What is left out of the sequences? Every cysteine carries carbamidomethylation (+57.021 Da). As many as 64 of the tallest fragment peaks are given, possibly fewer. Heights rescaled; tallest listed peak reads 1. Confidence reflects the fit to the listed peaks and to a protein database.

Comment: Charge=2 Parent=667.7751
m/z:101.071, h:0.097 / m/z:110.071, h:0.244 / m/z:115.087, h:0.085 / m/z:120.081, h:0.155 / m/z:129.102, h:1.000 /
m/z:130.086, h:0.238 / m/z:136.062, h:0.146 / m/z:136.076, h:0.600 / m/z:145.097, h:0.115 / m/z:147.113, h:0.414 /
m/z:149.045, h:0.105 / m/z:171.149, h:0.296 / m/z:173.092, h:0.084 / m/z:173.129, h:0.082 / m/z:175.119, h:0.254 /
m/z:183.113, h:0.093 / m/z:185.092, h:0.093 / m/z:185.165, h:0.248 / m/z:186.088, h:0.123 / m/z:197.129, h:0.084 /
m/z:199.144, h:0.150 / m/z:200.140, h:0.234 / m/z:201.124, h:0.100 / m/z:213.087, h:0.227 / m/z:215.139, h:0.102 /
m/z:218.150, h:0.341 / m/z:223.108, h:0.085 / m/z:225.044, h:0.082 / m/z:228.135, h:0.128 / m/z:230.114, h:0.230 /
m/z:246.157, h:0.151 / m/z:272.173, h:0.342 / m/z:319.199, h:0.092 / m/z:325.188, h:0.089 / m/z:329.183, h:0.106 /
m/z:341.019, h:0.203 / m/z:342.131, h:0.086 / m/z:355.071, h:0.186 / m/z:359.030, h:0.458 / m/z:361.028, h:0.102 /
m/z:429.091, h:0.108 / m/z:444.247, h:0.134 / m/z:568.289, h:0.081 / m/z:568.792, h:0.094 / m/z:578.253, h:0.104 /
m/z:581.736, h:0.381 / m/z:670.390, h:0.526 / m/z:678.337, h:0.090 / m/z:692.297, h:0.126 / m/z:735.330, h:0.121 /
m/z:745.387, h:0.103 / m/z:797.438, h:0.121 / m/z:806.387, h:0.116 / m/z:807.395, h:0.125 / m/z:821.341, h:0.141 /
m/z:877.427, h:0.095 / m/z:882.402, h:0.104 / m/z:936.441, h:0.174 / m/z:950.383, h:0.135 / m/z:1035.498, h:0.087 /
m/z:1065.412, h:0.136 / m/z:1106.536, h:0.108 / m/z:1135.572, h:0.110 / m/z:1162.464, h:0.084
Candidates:
- ATPDEENGCWR (prob. 0.90)
Modifications: only the fixed ones
Calculated mass: 1333.5357 Da
Error: -0.1 ppm
Share of listed intensity explained: 14%
Cleavages seen: 7 of 10
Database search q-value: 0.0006
Residues whose order the peaks leave open: A1-T2, G8-W10
Ion assignments: 145.097 (a2) | 173.092 (b2) | 175.119 (y1) | 578.253 (y4) | 581.736 (y9²⁺) | 692.297 (y5) | 821.341 (y6) | 950.383 (y7) | 1065.412 (y8) | 1162.464 (y9)

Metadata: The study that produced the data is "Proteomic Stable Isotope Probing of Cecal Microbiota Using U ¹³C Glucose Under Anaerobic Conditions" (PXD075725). The proteins underwent trypsin digestion. Setup: Orbitrap Fusion Lumos, HCD.